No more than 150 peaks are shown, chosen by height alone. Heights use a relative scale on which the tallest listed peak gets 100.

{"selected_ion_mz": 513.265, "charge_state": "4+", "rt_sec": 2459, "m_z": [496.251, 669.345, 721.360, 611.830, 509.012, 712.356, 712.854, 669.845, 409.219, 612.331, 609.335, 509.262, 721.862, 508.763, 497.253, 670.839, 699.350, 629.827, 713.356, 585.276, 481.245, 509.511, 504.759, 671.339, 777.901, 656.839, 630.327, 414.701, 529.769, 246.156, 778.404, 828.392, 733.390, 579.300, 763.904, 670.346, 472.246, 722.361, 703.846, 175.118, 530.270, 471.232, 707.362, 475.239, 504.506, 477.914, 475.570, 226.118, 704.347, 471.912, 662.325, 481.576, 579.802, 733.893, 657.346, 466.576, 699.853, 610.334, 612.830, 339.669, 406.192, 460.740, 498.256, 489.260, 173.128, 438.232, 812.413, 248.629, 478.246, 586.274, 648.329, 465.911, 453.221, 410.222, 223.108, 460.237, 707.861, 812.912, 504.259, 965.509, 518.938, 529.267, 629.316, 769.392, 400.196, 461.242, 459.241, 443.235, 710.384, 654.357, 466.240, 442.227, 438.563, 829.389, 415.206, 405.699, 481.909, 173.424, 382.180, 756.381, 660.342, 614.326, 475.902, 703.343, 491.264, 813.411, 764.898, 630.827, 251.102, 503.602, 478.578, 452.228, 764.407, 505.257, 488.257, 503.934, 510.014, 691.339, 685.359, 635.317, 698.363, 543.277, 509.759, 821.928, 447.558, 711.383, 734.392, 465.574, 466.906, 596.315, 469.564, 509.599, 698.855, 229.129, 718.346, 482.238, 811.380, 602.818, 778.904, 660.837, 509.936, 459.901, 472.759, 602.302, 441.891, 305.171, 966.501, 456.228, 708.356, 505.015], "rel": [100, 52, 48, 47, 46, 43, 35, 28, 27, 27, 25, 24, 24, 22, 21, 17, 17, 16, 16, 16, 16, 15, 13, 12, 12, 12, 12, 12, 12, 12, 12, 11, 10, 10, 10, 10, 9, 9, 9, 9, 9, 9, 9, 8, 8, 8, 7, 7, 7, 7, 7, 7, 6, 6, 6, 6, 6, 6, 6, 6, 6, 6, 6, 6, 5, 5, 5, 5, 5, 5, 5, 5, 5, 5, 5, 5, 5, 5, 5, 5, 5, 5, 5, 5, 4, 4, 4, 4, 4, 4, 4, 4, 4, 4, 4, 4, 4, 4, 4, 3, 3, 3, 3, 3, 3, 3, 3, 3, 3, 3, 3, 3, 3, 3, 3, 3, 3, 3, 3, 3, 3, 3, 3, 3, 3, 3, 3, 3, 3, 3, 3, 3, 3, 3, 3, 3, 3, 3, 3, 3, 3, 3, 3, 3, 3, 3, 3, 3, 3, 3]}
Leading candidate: ERNANKDTRPSATLSYAR
Confidence in the match: very high, 99%
Also possible: -
Share of listed intensity explained: 70%
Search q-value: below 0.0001
Protein: Large ribosomal subunit protein uL22 (rplV, A0A3E2V8W1)
Protein positions: 12-29
Taxon: Enterocloster citroniae
Observed mass: 2049.031 Da
Residues the ladder does not order: E1-N3, T8-R9, P10-S11
Matched peaks: 175.118 [y1] | 246.156 [y2] | 409.219 [y3] | 496.251 [y4] | 248.629 [y4++] | 609.335 [y5] | 305.171 [y5++] | 710.384 [y6] | 965.509 [y9] | 611.830 [y11++] | 669.345 [y12++] | 733.390 [y13++] | 489.260 [y13+++] | 400.196 [b3] | 471.232 [b4] | 585.276 [b5] | 828.392 [b7] | 414.701 [b7++] | 543.277 [b9++] | 635.317 [b11++] | 670.839 [b12++] | 447.558 [b12+++] | 721.360 [b13++] | 481.245 [b13+++] | 777.901 [b14++] | 518.938 [b14+++] | 602.302 [b16+++] | 229.129 [y2-NH3] | 602.818 [y11-H2O++] | 660.342 [y12-H2O++] | 382.180 [b3-H2O] | 453.221 [b4-H2O] | 405.699 [b7-H2O++] | 406.192 [b7-NH3++] | 662.325 [b12-NH3++] | 712.356 [b13-H2O++] | 769.392 [b14-NH3++] | 812.413 [b15-H2O++] | 443.235 [a4] | 508.763 [p-H2O++++] | 509.012 [p-NH3++++] | 223.108 [internal SY-CO] | 251.102 [internal SY] | 456.228 [internal RNAN] | 410.222 [y3 13C] | 415.206 [b7++ 13C] | 481.576 [b13+++ 13C] | 481.909 [b13+++ 13C2] | 497.253 [y4 13C] | 498.256 [y4 13C2] | 509.262 [p-NH3++++ 13C] | 509.511 [p-NH3++++ 13C2] | 509.759 [p-NH3++++ 13C3] | 586.274 [b5 13C] | 610.334 [y5 13C] | 612.331 [y11++ 13C] | 612.830 [y11++ 13C2] | 669.845 [y12++ 13C] | 670.346 [y12++ 13C2] | 671.339 [b12++ 13C] | 711.383 [y6 13C] | 712.854 [b13-H2O++ 13C] | 713.356 [b13-H2O++ 13C2] | 721.862 [b13++ 13C] | 722.361 [b13++ 13C2] | 733.893 [y13++ 13C] | 734.392 [y13++ 13C2] | 778.404 [b14++ 13C] | 778.904 [b14++ 13C2] | 812.912 [b15-H2O++ 13C] | 813.411 [b15-H2O++ 13C2] | 829.389 [b7 13C]

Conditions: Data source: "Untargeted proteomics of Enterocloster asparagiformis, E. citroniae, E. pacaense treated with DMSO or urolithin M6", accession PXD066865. Experimental condition: material: cell lysate; treatment: vehicle (DMSO); time: 4 h. The peptides result from digestion with trypsin. Instrument: Orbitrap Fusion.